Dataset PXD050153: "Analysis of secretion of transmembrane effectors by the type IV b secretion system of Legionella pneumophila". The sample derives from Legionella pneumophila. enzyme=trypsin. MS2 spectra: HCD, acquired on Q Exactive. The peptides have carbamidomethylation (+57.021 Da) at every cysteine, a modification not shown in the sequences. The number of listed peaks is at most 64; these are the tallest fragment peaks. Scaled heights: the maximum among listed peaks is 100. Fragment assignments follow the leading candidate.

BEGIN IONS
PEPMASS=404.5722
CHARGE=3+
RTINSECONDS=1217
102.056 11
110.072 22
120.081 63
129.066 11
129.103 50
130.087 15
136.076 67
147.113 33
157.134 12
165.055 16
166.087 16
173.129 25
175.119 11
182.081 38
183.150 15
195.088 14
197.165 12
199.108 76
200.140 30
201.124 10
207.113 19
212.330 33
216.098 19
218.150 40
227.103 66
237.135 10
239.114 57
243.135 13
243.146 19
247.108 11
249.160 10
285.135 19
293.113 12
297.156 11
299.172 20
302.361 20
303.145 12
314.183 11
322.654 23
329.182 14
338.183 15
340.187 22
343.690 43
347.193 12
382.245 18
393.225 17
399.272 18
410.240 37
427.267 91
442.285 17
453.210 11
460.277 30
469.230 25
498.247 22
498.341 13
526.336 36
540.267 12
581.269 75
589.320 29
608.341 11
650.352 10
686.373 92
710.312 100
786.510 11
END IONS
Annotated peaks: 147.113 y1+ +K; 218.150 y2+ +A; 347.193 y3+ +E; 460.277 y4+ +L; 589.320 y5+ +E; 686.373 y6+ +P; 343.690 y6++; 393.225 y7++ +V; 243.146 b2+ +KN; 314.183 b3+ +A; 427.267 b4+ +I; 526.336 b5+ +V; 129.103 y1-H2O+; 130.087 y1-NH3+; 200.140 y2-H2O+; 201.124 y2-NH3+; 329.182 y3-H2O+; 297.156 b3-NH3+; 410.240 b4-NH3+; 399.272 a4+; 498.341 a5+; 299.172 int(NAI); 340.187 int(PEL); 469.230 int(PELE); 540.267 int(PELEA); 102.056 Imm-E
Top candidate: KNAIVPELEAK (99%)
Elemental formula: C54H94N14O17 | Mass error: +2.2 ppm | Explained intensity: 42% | Cleavage: one end was not made by the enzyme | Residues whose order the peaks leave open: K1-N2